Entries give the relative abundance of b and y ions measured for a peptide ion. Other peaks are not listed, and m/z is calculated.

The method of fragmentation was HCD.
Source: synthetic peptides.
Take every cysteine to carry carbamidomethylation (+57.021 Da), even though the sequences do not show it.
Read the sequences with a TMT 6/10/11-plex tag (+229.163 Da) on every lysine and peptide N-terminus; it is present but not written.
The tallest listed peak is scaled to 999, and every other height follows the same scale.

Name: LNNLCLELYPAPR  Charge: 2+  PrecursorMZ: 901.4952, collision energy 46
175.1190;833 "y1"
272.1717;899 "y2"
343.2088;100 "y3"
343.2543;966 "b1"
423.2294;300 "y7 2+"
440.2616;766 "y4"
457.2972;733 "b2"
571.3401;999 "b3"
603.3250;166 "y5"
684.4242;466 "b4"
716.4090;200 "y6"
844.4548;466 "b5"
845.4516;266 "y7"
957.5389;133 "b6"
958.5356;133 "y8"
1086.5815;233 "b7"

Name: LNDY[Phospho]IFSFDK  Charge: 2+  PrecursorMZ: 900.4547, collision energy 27
343.2543;320 "b1"
376.2757;999 "y1"
457.2972;150 "b2"
491.3027;150 "y2"
572.3242;589 "b3"
638.3711;100 "y3"
725.4031;150 "y4"
815.3538;80 "b4"
872.4716;180 "y5"
928.4379;130 "b5"
985.5556;50 "y6"
1075.5062;70 "b6"
1162.5383;40 "b7"
1228.5852;220 "y7"
1309.6067;30 "b8"
1343.6122;60 "y8"
1424.6337;240 "b9"
1457.6552;80 "y9"

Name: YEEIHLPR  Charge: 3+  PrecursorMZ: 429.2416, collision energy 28
175.1190;160 "y1"
261.6610;949 "y4 2+"
272.1717;529 "y2"
318.2030;320 "y5 2+"
382.7243;20 "y6 2+"
385.2558;839 "y3"
393.2336;90 "b1"
447.2456;20 "y7 2+"
451.2345;350 "b5 2+"
507.7765;40 "b6 2+"
522.3147;599 "y4"
635.3987;40 "y5"
651.3187;999 "b3"
764.4028;509 "b4"
893.4839;20 "y7"
901.4617;20 "b5"

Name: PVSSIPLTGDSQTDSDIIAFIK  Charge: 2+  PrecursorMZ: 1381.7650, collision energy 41
327.2230;30 "b1"
376.2757;400 "y1"
426.2914;330 "b2"
489.3598;210 "y2"
513.3234;440 "b3"
600.3555;999 "b4"
636.4282;210 "y3"
707.4653;210 "y4"
713.4395;450 "b5"
810.4922;30 "b6"
820.5494;100 "y5"
923.5764;80 "b7"
933.6335;70 "y6"
1024.6240;30 "b8"
1048.6604;20 "y7"
1135.6924;20 "y8"
1196.6724;40 "b10"

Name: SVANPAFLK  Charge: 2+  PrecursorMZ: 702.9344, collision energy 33
317.2022;320 "b1"
376.2757;430 "y1"
416.2707;400 "b2"
487.3078;450 "b3"
489.3598;290 "y2"
601.3507;879 "b4"
636.4282;270 "y3"
698.4034;70 "b5"
707.4653;110 "y4"
769.4406;230 "b6"
804.5181;999 "y5"
916.5090;250 "b7"
918.5610;290 "y6"
989.5981;330 "y7"
1029.5930;170 "b8"
1088.6665;120 "y8"

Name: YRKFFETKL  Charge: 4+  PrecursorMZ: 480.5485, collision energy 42
132.1019;315 "y1"
275.1710;228 "b2 2+"
302.8690;53 "b3 3+"
351.8918;35 "b4 3+"
393.2336;298 "b1"
400.9146;53 "b5 3+"
443.9288;263 "b6 3+"
453.7999;53 "b3 2+"
477.6114;123 "b7 3+"
489.3598;999 "y2"
527.3341;70 "b4 2+"
549.3347;193 "b2"
590.4075;824 "y3"
600.8683;53 "b5 2+"
665.3896;175 "b6 2+"
715.9135;263 "b7 2+"
719.4501;315 "y4"
866.5185;140 "y5"
1013.5869;88 "y6"

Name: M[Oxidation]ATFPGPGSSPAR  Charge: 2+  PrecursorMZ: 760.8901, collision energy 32
175.1190;240 "y1"
343.2088;130 "y3"
377.2056;220 "b1"
413.2143;120 "y9 2+"
430.2408;80 "y4"
448.2427;100 "b2"
486.7485;20 "y10 2+"
517.2729;30 "y5"
549.2904;170 "b3"
574.2944;20 "y6"
671.3471;100 "y7"
696.3588;340 "b4"
825.4213;999 "y9"
850.4330;80 "b6"
972.4897;430 "y10"
1004.5073;20 "b8"
1073.5375;280 "y11"
1091.5393;30 "b9"
1144.5746;420 "y12"
1178.5713;50 "b10"
1346.6613;30 "b12"

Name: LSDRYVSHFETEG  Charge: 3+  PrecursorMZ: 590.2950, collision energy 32
205.0819;20 "y2"
306.1296;60 "y3"
351.2108;30 "b4 2+"
360.1534;40 "y6 2+"
482.2767;20 "b6 2+"
525.7927;140 "b7 2+"
545.3132;90 "b3"
594.3221;999 "b8 2+"
667.8564;200 "b9 2+"
701.4144;40 "b4"
732.3777;330 "b10 2+"
782.9015;50 "b11 2+"

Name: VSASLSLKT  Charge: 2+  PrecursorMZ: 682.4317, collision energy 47
120.0655;20 "y1"
329.2386;689 "b1"
416.2707;659 "b2"
477.3234;360 "y2"
487.3078;559 "b3"
574.3398;999 "b4"
590.4075;140 "y3"
622.9026;20 "b8 2+"
677.4395;220 "y4"
687.4238;390 "b5"
774.4559;500 "b6"
790.5236;60 "y5"
877.5556;70 "y6"
887.5400;60 "b7"
948.5927;40 "y7"
1035.6248;70 "y8"

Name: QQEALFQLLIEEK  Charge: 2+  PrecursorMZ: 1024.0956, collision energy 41
358.2288;629 "b1"
376.2757;569 "y1"
486.2874;430 "b2"
487.3102;60 "y6 2+"
505.3183;430 "y2"
615.3300;919 "b3"
634.3609;410 "y3"
686.3671;999 "b4"
747.4450;340 "y4"
799.4511;839 "b5"
860.5291;280 "y5"
946.5195;480 "b6"
973.6131;160 "y6"
1074.5781;529 "b7"
1101.6716;100 "y7"
1187.6622;250 "b8"
1248.7401;120 "y8"
1300.7462;160 "b9"
1361.8242;20 "y9"
1413.8303;50 "b10"
1432.8613;30 "y10"
1542.8729;30 "b11"

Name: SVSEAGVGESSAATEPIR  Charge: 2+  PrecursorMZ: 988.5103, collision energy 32
175.1190;440 "y1"
288.2030;30 "y2"
317.2022;689 "b1"
385.2558;999 "y3"
416.2707;669 "b2"
503.3027;370 "b3"
514.2984;100 "y4"
615.3461;120 "y5"
632.3453;849 "b4"
637.3228;30 "y13 2+"
686.3832;120 "y6"
703.3824;579 "b5"
757.4203;100 "y7"
760.4039;539 "b6"
844.4523;120 "y8"
859.4723;669 "b7"
916.4937;170 "b8"
931.4843;470 "y9"
1045.5364;330 "b9"
1060.5270;110 "y10"
1117.5483;679 "y11"
1132.5684;90 "b10"
1216.6168;160 "y12"
1219.6003;90 "b11"
1273.6383;559 "y13"
1290.6375;120 "b12"
1344.6754;529 "y14"
1361.6746;120 "b13"
1462.7223;90 "b14"
1473.7180;150 "y15"
1560.7500;420 "y16"
1591.7649;260 "b15"
1659.8184;130 "y17"
1801.9017;60 "b17"

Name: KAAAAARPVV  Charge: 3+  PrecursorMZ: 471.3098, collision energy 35
118.0863;40 "y1"
217.1547;20 "y2"
294.2177;150 "b1 2+"
314.2074;130 "y3"
329.7362;140 "b2 2+"
365.2548;210 "b3 2+"
400.7733;250 "b4 2+"
436.2919;480 "b5 2+"
470.3085;20 "y4"
471.8105;400 "b6 2+"
541.3456;999 "y5"
549.8610;60 "b7 2+"
612.3828;70 "y6"
683.4199;100 "y7"
754.4570;70 "y8"
825.4941;110 "y9"

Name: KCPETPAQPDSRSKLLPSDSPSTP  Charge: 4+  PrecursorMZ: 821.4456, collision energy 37
116.0706;699 "y1"
217.1183;410 "y2"
294.2177;80 "b1 2+"
374.2330;260 "b2 2+"
401.2031;120 "y4"
487.2807;539 "b4 2+"
537.8045;569 "b5 2+"
587.4281;220 "b1"
609.3259;40 "b12 3+"
621.8495;340 "b7 2+"
685.8788;699 "b8 2+"
729.4061;60 "y12 2+"
734.4052;150 "b9 2+"
747.4587;110 "b2"
757.4225;120 "b14 3+"
791.9186;919 "b10 2+"
795.1172;150 "b15 3+"
832.8119;330 "b16 3+"
850.9727;220 "y14 2+"
894.1735;80 "b18 3+"
932.5158;999 "b19 3+"
961.5265;300 "b20 3+"
973.5541;130 "b4"
1022.8881;120 "b22 3+"
1056.5707;90 "b23 3+"
1074.6018;150 "b5"
1171.6545;60 "b6"
1242.6917;80 "b7"
1248.7142;70 "b16 2+"
1370.7502;40 "b8"
1582.8300;70 "b10"

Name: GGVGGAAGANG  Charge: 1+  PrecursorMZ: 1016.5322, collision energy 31
287.1917;170 "b1"
344.2131;260 "b2"
443.2816;579 "b3"
500.3030;360 "b4"
557.3245;390 "b5"
628.3616;999 "b6"
699.3987;949 "b7"
756.4202;609 "b8"
827.4573;669 "b9"
941.5002;380 "b10"